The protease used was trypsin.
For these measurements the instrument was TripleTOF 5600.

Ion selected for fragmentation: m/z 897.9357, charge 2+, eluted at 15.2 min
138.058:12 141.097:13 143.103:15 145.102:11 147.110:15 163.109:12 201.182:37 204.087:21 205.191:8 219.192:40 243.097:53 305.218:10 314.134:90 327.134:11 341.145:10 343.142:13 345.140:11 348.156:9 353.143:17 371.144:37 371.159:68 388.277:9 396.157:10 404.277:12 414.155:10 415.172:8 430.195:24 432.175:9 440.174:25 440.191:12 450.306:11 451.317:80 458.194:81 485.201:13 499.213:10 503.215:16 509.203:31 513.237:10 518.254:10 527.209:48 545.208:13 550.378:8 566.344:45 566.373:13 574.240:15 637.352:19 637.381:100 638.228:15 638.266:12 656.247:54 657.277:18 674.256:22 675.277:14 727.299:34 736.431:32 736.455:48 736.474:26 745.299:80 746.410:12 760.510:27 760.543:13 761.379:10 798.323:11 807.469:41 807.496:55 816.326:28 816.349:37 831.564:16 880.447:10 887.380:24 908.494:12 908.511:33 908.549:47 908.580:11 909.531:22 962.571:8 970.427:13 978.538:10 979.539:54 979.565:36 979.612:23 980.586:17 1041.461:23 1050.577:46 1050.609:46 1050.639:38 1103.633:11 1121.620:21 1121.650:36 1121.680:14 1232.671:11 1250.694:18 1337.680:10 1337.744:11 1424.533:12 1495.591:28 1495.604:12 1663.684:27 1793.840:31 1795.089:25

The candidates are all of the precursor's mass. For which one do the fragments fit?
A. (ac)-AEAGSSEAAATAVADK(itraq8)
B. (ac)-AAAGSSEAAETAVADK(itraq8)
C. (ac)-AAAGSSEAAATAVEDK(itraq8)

Answer: A, (ac)-AEAGSSEAAATAVADK(itraq8).

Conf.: 99%
Fragment ions: [(243.097, "b2"), (314.134, "b3"), (345.140, "internal EAGS"), (353.143, "b4-H2O"), (371.159, "b4"), (430.195, "a5"), (440.174, "b5-H2O"), (451.317, "y1"), (458.194, "b5"), (527.209, "b6-H2O"), (545.208, "b6"), (566.344, "y2"), (637.381, "y3"), (656.247, "b7-H2O"), (674.256, "b7"), (727.299, "b8-H2O"), (736.455, "y4"), (745.299, "b8"), (798.323, "b9-H2O"), (807.496, "y5"), (816.326, "b9"), (887.380, "b10"), (908.549, "y6"), (962.571, "y7-NH3"), (970.427, "b11-H2O"), (979.565, "y7"), (1041.461, "b12-H2O"), (1050.609, "y8"), (1103.633, "y9-H2O"), (1121.650, "y9"), (1232.671, "y10-H2O"), (1250.694, "y10"), (1337.744, "y11")]